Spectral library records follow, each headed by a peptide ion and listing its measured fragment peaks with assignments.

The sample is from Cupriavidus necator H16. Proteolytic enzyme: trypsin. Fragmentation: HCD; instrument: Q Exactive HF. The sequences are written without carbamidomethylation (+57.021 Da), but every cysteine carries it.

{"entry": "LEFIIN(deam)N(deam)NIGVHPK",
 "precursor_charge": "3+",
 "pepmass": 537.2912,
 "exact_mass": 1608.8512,
 "peak_list": [[120.081,27.6,"immonium F"],[143.118,42.7],[157.134,10.4],[171.113,69.1],[175.119,11.5],[185.129,12.5],[199.181,12.5],[215.139,76.2,"a2+"],[233.165,43.5],[239.175,10.0],[243.134,84.0,"b2+"],[244.166,21.8,"y2+"],[246.157,9.6],[261.160,26.9],[277.119,9.1],[284.197,17.6],[294.156,12.7,"int(GVH)"],[314.171,16.1],[345.105,6.9,"int(N(deam)N(deam)N)"],[359.240,17.4],[381.225,12.5,"y3+"],[390.203,25.9,"b3+"],[458.309,22.2],[497.752,12.1,"y9++"],[503.286,7.3,"b4+"],[554.294,14.8,"y10++"],[589.349,42.3],[640.414,7.1],[650.399,12.1,"y6+"],[660.386,100.0],[751.338,8.8],[764.441,9.4,"y7+"],[771.420,6.8],[789.429,90.1],[879.468,12.4,"y8+"],[902.513,69.7],[973.551,28.2],[977.474,8.2,"y9-NH3+"],[994.496,45.8,"y9+"],[1107.581,19.2,"y10+"]]}
Estimated probability: 85%
Other possibilities: LEFIIN(deam)NN(deam)IGVHPK [10%]